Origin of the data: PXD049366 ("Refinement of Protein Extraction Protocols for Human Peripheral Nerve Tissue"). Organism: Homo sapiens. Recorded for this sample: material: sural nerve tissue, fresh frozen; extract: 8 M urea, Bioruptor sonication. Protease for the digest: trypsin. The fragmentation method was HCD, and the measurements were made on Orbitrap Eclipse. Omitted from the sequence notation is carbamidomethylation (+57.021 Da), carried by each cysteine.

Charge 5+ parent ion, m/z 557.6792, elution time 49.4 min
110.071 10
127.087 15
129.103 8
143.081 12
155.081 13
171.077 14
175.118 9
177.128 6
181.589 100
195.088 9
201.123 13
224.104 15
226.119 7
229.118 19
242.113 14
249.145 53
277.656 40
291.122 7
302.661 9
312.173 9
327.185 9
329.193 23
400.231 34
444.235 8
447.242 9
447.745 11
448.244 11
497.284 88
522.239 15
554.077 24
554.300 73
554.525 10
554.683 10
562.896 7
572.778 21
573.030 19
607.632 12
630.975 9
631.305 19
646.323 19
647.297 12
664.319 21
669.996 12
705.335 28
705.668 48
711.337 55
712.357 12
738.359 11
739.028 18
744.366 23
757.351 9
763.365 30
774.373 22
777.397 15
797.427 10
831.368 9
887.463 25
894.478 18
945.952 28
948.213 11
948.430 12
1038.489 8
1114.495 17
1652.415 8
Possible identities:
1) GHNGLQGLP(ox)GIAGHHGDQGAPGSVGPAGPR: 0.35
2) other: 0.65
Observed mass: 2783.360 Da
Assignments:
immonium H 110.071
internal-PG-CO 127.087
internal-P(ox)G-CO 143.081
internal-PG 155.081
internal-P(ox)G 171.077
y1 175.118
b2 195.088
internal-PGS-H2O 224.104
internal-GAP 226.119
internal-PGS 242.113
y5++ 249.145
y6++ 277.656
b3-H2O 291.122
y7++ 327.185
y3 329.193
y4 400.231
y10++ 447.745
y10++ M+1 448.244
y5 497.284
parent-H2O^5 554.077
y6 554.300
b20+++ 630.975
b20+++ M+1 631.305
b7-NH3 647.297
b7 664.319
y22+++ 669.996
b23+++ 711.337
b24+++ 744.366
b25+++ 763.365
b8 777.397
y9 797.427
y10 894.478
b20++ 945.952